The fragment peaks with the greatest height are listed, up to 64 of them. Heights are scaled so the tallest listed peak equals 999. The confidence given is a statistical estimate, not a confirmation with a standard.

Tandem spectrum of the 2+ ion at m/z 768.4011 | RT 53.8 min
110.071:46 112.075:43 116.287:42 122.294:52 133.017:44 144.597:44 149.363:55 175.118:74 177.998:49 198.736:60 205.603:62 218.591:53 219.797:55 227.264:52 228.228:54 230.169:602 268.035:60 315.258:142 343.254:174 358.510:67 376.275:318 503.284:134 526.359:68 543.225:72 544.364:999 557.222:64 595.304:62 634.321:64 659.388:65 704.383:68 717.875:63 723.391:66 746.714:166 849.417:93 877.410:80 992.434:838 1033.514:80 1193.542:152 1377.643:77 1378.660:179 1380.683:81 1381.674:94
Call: [+229.1629]-IC[+57.0215]MNEDPAK[+229.1629] - confident
Bonds covered: 6 of 8
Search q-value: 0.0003
Species: Felis catus
Fragment assignments: y3 544.364; b6 992.434; intact tag 230.169; y1 376.275; b1 343.254; y8 1193.542; a1 315.258; b2 503.284; a5 849.417; b5 877.410; y7 1033.514; y4 659.388; b3 634.321

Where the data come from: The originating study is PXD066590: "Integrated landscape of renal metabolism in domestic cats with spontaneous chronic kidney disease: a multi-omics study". Organism of origin: Felis catus. Sample conditions: material: kidney cortex. The protease here was trypsin. The spectra were recorded on Orbitrap Fusion Lumos.